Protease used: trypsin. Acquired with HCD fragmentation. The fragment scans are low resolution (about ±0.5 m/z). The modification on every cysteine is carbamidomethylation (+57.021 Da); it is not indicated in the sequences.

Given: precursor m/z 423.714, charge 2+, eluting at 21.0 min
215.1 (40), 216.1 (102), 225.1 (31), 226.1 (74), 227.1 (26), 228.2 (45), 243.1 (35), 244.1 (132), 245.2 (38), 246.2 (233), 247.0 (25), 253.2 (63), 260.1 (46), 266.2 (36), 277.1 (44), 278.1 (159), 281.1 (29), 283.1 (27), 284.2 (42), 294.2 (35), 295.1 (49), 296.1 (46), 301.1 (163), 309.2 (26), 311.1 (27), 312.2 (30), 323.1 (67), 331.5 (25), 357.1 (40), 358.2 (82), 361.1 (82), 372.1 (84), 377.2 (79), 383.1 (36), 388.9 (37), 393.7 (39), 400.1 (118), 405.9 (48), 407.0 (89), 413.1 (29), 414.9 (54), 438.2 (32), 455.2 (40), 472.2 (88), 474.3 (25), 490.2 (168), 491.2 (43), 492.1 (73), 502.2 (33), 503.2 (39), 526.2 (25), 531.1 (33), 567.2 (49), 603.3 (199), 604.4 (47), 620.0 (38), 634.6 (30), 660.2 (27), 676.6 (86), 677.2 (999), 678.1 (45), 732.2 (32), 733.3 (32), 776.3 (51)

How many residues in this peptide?
7 residues long.

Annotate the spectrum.
246.2 y2; 603.3 y5; 490.2 y4; 244.1 b2; 216.1 a2; 472.2 y4-H2O; 361.1 y3; 226.1 b2-H2O; 604.4 y5 M+1; 491.2 y4 M+1; 357.1 b3

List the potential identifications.
NELEDVK
Estimated confidence: 0.98
Competing matches: -

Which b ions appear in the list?
b2 and b3.